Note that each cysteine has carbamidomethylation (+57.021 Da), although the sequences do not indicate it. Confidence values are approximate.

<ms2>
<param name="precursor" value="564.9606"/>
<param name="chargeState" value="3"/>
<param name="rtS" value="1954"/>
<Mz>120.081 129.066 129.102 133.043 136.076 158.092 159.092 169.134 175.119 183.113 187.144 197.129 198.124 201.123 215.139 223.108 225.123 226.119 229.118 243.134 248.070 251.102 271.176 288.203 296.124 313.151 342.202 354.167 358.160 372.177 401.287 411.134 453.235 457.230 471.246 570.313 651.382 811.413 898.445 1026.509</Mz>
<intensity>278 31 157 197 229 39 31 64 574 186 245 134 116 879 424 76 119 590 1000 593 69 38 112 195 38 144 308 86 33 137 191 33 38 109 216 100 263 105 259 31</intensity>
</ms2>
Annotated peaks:
133.04 → immonium C(cam)
136.08 → immonium Y
158.09 → y1-NH3
169.13 → int(VP-CO)
175.12 → y1
197.13 → int(VP)
198.12 → int(PQ-CO)
201.12 → a2
215.14 → int(EI-CO)
223.11 → int(SY-CO)
225.12 → int(EI-H2O)
226.12 → int(PQ)
229.12 → b2
243.13 → int(EI)
248.07 → int(SC)
251.10 → int(SY)
271.18 → y2-NH3
288.20 → y2
313.15 → int(PQS)
342.20 → b3
354.17 → int(EIE-H2O)
372.18 → int(EIE)
401.29 → y3
411.13 → int(CSY)
453.24 → b4-H2O
471.25 → b4
570.31 → b5
651.38 → y5
811.41 → y6
898.45 → y7
1026.51 → y8
Sequence: VEIEVPQSCSYILR, probability 0.99
Formula: C74H121N19O24S
Precursor mass error: +2.8 ppm
Share of listed intensity explained: 87%
Bond coverage: 11 of 13
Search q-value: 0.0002
Precursor neutral mass: 1691.860 Da

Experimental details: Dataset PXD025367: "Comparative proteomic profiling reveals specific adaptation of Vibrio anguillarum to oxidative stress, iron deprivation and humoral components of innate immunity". Conditions of this sample: organism: Vibrio anguillarum. The protease here was trypsin. Instrument: Q Exactive (fragmentation by HCD).